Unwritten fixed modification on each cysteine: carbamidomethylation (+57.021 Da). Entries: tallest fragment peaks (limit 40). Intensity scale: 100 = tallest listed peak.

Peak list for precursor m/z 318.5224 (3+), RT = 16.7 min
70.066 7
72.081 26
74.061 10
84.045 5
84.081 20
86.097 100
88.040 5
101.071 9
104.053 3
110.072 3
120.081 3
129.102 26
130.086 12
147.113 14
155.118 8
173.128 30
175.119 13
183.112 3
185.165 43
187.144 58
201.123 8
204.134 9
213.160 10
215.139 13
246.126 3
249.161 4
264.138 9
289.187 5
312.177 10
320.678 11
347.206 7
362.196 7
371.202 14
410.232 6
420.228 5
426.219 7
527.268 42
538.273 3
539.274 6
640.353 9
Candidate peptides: {"LVTLTNHR": "secure, 99%"}
Mods: none; Molecular formula: C41H72N14O12; Calculated monoisotopic mass: 952.5454 Da; Backbone bonds with an ion: 6 of 7; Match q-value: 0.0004; Observed mass: 952.545 Da; Order not shown by the fragments: L1-V2
Fragment matches:
175.119  y_1
312.177  y_2
426.219  y_3
527.268  y_4
264.138  y_4++
640.353  y_5
320.678  y_5++
371.202  y_6++
213.160  b_2
362.196  y_6-H2O++
185.165  a_2
173.128  int VT-CO
183.112  int VT-H2O
187.144  int TL-CO
201.123  int VT
215.139  int TL
72.081  V immonium
74.061  T immonium
86.097  L/I immonium
110.072  H immonium

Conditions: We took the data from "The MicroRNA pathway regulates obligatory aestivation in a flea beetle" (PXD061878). This sample is of Psylliodes chrysocephalus origin. Sample conditions: material: whole body, adult females (pool of 4). Cleaved with trypsin. The instrument in this experiment was Q Exactive; ions were fragmented by HCD.